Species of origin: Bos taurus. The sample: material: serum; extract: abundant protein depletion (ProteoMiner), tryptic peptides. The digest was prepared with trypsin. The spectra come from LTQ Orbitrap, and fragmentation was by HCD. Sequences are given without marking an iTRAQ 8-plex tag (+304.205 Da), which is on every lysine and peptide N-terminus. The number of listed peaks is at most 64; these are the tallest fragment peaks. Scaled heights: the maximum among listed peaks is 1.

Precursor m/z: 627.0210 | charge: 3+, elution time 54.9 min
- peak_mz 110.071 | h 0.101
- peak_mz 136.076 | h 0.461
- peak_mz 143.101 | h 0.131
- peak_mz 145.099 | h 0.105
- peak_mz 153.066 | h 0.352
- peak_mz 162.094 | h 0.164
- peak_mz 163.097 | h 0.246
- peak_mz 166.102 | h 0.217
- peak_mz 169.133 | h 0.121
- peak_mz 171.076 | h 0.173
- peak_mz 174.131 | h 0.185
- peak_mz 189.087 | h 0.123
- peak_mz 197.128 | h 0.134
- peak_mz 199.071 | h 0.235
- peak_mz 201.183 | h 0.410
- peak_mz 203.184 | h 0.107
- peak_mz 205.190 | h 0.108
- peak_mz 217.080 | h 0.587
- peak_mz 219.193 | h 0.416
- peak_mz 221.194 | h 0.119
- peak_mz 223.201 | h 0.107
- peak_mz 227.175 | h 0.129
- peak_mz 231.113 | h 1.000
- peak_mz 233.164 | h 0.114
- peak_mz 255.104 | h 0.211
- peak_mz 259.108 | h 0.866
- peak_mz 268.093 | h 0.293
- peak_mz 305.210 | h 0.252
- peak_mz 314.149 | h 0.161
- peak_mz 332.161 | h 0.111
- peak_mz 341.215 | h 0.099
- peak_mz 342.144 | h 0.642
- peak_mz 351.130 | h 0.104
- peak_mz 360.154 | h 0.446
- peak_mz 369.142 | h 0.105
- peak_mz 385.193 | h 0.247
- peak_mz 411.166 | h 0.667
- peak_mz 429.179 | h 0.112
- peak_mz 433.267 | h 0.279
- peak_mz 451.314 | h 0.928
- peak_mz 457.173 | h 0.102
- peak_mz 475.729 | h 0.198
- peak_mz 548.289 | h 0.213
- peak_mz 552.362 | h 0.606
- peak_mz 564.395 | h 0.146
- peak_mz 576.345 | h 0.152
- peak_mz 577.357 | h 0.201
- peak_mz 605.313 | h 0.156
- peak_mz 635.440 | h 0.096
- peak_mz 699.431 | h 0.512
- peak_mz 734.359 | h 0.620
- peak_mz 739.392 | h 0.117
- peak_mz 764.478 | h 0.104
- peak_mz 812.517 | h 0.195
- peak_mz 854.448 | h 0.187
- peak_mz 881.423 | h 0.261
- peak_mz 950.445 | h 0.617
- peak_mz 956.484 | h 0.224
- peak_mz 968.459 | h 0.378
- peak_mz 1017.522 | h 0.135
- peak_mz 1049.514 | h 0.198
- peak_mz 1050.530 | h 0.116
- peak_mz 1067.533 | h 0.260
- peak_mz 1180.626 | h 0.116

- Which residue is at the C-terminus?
  Lysine [K].

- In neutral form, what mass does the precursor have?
  A neutral mass of 1878.041 Da follows from (m/z − 1.00728) × 3.

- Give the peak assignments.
  y1 451.314
y2 552.362
y3 699.431
y4 812.517
b1 433.267
b2 548.289
b3 605.313
b4 734.359
b5 881.423
b6 968.459
b7 1067.533
b8 1180.626
y3-H2O++ 341.215
b6-H2O 950.445
b7-H2O 1049.514
tag ion 305.210

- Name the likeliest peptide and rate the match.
  QDGQ(deam)FSVLFTK
Confidence: 0.99
Other possibilities: none